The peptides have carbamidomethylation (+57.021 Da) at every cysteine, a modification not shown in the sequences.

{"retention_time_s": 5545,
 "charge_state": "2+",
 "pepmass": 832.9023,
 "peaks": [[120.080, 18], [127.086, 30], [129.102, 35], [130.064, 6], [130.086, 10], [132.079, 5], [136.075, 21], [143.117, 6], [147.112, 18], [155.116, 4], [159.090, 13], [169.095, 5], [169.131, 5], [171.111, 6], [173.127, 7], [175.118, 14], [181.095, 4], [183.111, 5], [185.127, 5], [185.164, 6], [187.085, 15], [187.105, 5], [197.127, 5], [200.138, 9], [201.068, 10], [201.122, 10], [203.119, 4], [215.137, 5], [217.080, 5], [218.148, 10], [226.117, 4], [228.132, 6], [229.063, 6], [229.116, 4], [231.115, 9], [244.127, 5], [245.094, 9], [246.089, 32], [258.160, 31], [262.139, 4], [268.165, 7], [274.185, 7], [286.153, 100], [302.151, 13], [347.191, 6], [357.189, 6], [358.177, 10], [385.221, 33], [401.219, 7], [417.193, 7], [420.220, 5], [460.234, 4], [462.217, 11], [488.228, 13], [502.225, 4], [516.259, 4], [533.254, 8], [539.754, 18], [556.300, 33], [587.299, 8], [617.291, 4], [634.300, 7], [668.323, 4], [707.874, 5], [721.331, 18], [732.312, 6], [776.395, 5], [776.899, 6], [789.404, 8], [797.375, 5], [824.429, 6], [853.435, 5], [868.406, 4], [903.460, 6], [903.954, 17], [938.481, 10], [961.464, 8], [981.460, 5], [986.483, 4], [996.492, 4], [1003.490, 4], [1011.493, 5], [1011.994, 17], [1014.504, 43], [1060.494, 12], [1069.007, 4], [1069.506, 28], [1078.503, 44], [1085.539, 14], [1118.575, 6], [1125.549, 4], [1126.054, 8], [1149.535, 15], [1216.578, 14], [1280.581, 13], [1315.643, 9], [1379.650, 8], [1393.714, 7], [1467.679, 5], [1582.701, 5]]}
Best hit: VWVMAPM(ox)ISTADEAK
Chance of being right: 0.99
PTMs: oxidation on M7 | Molecular formula: C73H117N17O23S2 | Precursor error: -3.0 ppm | Matched intensity: 51% | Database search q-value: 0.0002 | Observed mass: 1663.790 Da | Order taken from the database: V1-W2, P6-I8
Identified fragments: {"b2+": 286.153, "y10+": 1078.503, "y10-CH4SO+": 1014.504, "y1-H2O+": 129.102, "b3+": 385.221, "a2+": 258.160, "y10++": 539.754, "y7+": 721.331, "y1+": 147.112, "y11+": 1149.535, "y11-CH4SO+": 1085.539, "y12-CH4SO+": 1216.578, "immonium W": 159.090, "internal VMA": 302.151, "internal WVMA": 488.228, "y12+": 1280.581, "y10-H2O+": 1060.494, "y4+": 462.217, "y1-NH3+": 130.086, "y2+": 218.148, "internal PM(ox)I": 358.177, "y2-NH3+": 201.122, "y2-H2O+": 200.138, "y13-CH4SO+": 1315.643, "y5+": 533.254, "b5+": 587.299, "y13+": 1379.650, "y6+": 634.300, "internal WVM": 417.193, "y3+": 347.191, "b4+": 516.259, "internal PM(ox)ISTA": 617.291}

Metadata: Conditions of this sample: organism: Homo sapiens; material: dental calculus (archaeological). Digestion protease: trypsin. Instrument: Q Exactive Plus, HCD.